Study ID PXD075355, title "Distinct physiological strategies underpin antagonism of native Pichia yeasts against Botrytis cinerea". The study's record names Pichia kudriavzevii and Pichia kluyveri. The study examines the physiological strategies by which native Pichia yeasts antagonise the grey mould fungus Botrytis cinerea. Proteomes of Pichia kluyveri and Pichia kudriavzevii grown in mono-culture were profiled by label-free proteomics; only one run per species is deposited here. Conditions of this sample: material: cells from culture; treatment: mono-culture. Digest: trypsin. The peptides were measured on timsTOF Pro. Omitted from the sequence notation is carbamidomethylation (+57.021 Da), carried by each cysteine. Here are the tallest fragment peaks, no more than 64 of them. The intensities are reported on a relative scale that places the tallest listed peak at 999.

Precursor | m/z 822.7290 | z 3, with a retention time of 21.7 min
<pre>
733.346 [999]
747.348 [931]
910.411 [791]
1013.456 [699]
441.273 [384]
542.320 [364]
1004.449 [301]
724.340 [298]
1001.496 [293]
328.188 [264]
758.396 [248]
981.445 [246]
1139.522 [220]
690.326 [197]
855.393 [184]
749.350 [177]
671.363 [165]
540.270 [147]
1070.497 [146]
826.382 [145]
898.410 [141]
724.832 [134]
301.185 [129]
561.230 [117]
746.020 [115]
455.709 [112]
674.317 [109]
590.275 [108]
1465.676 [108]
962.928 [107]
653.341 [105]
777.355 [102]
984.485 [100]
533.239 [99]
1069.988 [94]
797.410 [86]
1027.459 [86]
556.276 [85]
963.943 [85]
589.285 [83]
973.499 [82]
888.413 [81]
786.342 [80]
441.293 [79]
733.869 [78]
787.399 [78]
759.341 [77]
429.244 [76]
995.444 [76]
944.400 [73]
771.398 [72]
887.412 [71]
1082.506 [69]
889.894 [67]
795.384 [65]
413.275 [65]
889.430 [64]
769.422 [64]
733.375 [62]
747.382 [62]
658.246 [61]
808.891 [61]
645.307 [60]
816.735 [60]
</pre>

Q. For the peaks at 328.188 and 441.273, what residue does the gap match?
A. Observed 113.085, residue mass 113.084, matched to leucine or isoleucine (L/I).

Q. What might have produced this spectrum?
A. DVLITESGWPTQGTAYGTCQPGK
Assignment confidence: 99%

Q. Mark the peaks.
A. y14++ = 733.346, y7+ = 747.348, y8+ = 910.411, y19++ = 1013.456, b4+ = 441.273, b5+ = 542.320, y19-H2O++ = 1004.449, y14-H2O++ = 724.340, b9+ = 1001.496, b3+ = 328.188, b7+ = 758.396, y9+ = 981.445, y11+ = 1139.522, y6+ = 690.326, b6+ = 671.363, y20++ M+1 = 1070.497, y15++ = 826.382, y17++ = 898.410, y14-NH3++ = 724.832, y3+ = 301.185, y8++ = 455.709, y14+ = 1465.676, y18++ = 962.928, y10-NH3++ = 533.239, y20++ = 1069.988, b8-H2O+ = 797.410, int(PTQGTA) = 556.276, a9+ = 973.499, y4+ = 429.244, y10+ = 1082.506, y17-NH3++ = 889.894, a4+ = 413.275